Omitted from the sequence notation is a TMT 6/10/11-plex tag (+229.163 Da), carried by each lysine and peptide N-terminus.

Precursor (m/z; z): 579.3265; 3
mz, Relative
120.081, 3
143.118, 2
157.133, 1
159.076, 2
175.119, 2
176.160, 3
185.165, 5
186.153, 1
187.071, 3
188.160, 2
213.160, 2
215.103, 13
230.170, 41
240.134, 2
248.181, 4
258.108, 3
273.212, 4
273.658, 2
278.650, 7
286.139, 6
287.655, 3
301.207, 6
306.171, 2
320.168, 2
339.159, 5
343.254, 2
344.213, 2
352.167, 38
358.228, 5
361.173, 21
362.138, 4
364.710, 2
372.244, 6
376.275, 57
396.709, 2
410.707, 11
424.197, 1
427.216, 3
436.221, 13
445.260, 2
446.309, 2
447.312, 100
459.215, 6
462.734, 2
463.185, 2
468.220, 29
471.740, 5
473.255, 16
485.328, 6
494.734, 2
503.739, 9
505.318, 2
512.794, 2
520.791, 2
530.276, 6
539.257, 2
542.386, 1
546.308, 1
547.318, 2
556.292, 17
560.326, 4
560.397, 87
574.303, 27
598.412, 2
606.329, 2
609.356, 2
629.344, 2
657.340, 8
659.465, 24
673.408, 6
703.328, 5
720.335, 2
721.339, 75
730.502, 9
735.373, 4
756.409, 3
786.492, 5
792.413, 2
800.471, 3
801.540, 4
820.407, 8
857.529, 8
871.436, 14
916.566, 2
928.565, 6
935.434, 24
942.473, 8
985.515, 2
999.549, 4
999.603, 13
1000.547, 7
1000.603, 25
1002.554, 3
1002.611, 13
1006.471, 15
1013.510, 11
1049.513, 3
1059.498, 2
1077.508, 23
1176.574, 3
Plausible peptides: {"QDTM(+15.99)VDAAVLAK": "99%"}
Molecular formula: C69[13C]8H132N16[15N]2O24S
Explained intensity: 65%
Backbone bonds with an ion: 11 of 11
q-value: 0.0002
Precursor neutral mass: 1734.958 Da
Fragment ions:
376.275 y1
447.312 y2
560.397 y3
659.465 y4
730.502 y5
801.540 y6
916.566 y7
358.228 b1
473.255 b2
574.303 b3
721.339 b4
820.407 b5
935.434 b6
1006.471 b7
1077.508 b8
1176.574 b9
542.386 y3-H2O
556.292 b3-H2O
657.340 b4-CH4SO
703.328 b4-H2O
756.409 b5-CH4SO
871.436 b6-CH4SO
942.473 b7-CH4SO
1013.510 b8-CH4SO
1059.498 b8-H2O
445.260 a2
546.308 a3
792.413 a5
1049.513 a8
159.076 internal DA-CO
185.165 internal VL-CO
187.071 internal DA
213.160 internal VL
215.103 internal VD
258.108 internal DAA
286.139 internal VDA
362.138 internal M(+15.99)VD
463.185 internal DTM(+15.99)V
230.170 cleaved tag

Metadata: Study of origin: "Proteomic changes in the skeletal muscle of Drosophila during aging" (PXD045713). The sample is from Drosophila melanogaster. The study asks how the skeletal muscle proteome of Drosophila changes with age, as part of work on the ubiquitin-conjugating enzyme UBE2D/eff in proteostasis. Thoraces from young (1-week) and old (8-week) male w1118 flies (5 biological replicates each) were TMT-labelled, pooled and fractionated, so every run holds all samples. Experimental condition: run type: fraction series; strain: w1118; material: thorax (skeletal muscle), male; mixed conditions: age 1 week and 8 weeks; fraction: 10. Peptides were produced with trypsin as the protease. The mass spectrometer used was Orbitrap Fusion, with HCD as the fragmentation method.